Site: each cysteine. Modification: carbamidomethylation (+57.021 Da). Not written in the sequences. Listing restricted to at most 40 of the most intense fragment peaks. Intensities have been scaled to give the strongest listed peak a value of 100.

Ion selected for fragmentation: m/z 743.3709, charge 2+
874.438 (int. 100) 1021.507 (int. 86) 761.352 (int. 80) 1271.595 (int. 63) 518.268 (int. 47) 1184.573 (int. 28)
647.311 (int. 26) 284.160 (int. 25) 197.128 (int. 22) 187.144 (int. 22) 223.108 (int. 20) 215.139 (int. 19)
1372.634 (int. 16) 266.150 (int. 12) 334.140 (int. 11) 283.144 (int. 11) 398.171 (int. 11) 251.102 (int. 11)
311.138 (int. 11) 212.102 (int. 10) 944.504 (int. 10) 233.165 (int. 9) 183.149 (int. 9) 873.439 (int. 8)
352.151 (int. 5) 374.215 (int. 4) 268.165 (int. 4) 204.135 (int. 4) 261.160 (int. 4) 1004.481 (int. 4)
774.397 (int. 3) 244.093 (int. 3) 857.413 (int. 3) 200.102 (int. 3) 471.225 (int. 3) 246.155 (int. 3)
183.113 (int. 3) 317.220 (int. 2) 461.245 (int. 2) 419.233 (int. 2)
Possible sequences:
- ITSYFLNEGSQAR (confidence 99%)
Theoretical neutral mass: 1484.7260 Da
Precursor mass error: +0.9 ppm
Intensity explained: 90%
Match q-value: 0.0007
Organism: Homo sapiens
Precursor neutral mass: 1484.727 Da
Residues the ladder does not order: A12-R13
Interpreted peaks: y2 = 246.155; y3 = 374.215; y4 = 461.245; y5 = 518.268; y6 = 647.311; y7 = 761.352; y8 = 874.438; y9 = 1021.507; y10 = 1184.573; y11 = 1271.595; y12 = 1372.634; b2 = 215.139; y8-NH3 = 857.413; y9-NH3 = 1004.481; b2-H2O = 197.128; b3-H2O = 284.160; a2 = 187.144; internal QA = 200.102; internal SY-CO = 223.108; internal FL-CO = 233.165; internal NE = 244.093; internal SY = 251.102; internal FL = 261.160; internal YF-CO = 283.144; internal YF = 311.138; internal TSY-H2O = 334.140; internal TSY = 352.151; internal SYF = 398.171

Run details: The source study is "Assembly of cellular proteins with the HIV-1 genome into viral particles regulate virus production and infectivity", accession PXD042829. Organism of origin: Homo sapiens. Conditions of this sample: strain: SupT1; material: whole-cell lysate; dataset: whole-cell proteome. Proteins were subjected to digestion with trypsin. Data were collected on Q Exactive. Fragment peaks have been charge-reduced to 1+ wherever their charge could be determined.